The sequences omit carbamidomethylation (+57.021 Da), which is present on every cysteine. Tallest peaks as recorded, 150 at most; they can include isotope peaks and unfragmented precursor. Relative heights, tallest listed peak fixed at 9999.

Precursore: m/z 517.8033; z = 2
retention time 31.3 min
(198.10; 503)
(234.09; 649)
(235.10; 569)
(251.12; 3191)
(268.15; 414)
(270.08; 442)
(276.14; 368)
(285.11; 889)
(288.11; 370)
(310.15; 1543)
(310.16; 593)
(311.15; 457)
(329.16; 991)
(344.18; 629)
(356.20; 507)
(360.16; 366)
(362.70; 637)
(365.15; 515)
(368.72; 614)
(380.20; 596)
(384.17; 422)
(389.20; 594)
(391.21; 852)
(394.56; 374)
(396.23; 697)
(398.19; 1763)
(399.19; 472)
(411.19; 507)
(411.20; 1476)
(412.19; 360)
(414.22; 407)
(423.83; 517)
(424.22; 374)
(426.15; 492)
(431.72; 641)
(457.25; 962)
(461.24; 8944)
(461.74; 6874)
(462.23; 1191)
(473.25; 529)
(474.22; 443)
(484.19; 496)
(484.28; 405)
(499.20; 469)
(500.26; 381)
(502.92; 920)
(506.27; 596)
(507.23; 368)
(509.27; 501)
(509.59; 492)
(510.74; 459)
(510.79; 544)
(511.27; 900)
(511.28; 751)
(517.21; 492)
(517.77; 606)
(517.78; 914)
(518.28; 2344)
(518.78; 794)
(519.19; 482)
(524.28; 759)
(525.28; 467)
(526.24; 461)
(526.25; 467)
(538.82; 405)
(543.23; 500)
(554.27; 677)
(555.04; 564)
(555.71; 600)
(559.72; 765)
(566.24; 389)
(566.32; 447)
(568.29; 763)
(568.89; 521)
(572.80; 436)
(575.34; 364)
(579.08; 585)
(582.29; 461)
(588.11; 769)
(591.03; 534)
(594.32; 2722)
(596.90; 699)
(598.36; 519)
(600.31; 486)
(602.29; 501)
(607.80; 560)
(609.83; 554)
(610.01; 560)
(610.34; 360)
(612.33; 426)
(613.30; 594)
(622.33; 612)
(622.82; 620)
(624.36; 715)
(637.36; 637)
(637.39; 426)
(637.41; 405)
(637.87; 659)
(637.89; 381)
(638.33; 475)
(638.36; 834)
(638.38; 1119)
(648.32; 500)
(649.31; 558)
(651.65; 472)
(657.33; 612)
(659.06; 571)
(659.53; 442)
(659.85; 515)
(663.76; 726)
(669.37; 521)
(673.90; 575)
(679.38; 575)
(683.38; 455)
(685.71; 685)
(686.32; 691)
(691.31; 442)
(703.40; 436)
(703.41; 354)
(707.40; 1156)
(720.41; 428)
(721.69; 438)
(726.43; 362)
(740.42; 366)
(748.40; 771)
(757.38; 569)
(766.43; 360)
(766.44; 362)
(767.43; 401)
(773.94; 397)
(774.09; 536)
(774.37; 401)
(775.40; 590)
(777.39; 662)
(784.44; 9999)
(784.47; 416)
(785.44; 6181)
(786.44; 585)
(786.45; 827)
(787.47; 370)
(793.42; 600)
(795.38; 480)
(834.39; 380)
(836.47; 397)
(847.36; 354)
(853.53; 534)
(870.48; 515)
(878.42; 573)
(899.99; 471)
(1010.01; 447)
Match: IHFILTYK
Confidence: high, 99%
Chemical formula: C52H79N11O11
Mass error: -3.9 ppm
Matched intensity: 28%
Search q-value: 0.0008
Protein: Calreticulin (Q9ZNY3)
Precursor neutral mass: 1033.592 Da
Order not fixed by the main ion series: Y7-K8
Labelled peaks: 251.12: b2 | 310.15: y2 | 380.20: b3-H2O | 398.19: b3 | 399.19: b3 isotope | 411.20: y3 | 412.19: y3 isotope | 461.24: y7++ | 506.27: y4-H2O | 511.27: b4 | 524.28: y4 | 624.36: b5 | 637.36: y5 | 707.40: b6-H2O | 766.44: y6-H2O | 784.44: y6 | 870.48: b7-H2O

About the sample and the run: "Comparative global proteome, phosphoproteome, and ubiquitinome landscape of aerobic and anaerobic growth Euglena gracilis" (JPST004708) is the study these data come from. Source species: Euglena gracilis. The sample: strain: NIES-48; material: cells; treatment: aerobic; medium: nitrogen-free modified Cramer-Myers medium pH 3.5; extract: K-epsilon-GG ubiquitin remnant peptide enrichment; method: timsTOF HT, 60 min gradient, DDA. Digested with trypsin. Fragment tolerance: 0.5 m/z.